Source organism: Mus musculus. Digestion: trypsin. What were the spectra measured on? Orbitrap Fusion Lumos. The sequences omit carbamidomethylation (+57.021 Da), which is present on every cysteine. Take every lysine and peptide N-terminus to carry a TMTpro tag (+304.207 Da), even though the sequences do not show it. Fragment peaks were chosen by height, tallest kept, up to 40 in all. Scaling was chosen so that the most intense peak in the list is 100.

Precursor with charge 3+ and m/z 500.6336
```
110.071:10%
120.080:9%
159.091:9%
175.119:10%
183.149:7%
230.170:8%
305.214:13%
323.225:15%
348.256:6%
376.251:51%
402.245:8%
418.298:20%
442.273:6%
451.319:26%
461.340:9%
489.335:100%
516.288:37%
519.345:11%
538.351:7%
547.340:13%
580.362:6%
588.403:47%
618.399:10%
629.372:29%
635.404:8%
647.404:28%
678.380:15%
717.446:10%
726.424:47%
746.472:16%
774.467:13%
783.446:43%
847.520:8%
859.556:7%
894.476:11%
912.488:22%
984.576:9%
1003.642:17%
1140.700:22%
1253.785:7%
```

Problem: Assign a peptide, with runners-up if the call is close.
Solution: ALVEGPLNNLR, confident, 99%

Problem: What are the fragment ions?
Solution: 175.119: y1 | 305.214: intact tag | 348.256: a1 | 376.251: b1 | 402.245: y3 | 461.340: a2 | 489.335: b2 | 516.288: y4 | 588.403: b3 | 629.372: y5 | 717.446: b4 | 726.424: y6 | 746.472: a5 | 774.467: b5 | 783.446: y7 | 894.476: y8-H2O | 912.488: y8

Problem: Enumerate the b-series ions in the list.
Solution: b1, b2, b3, b4 and b5.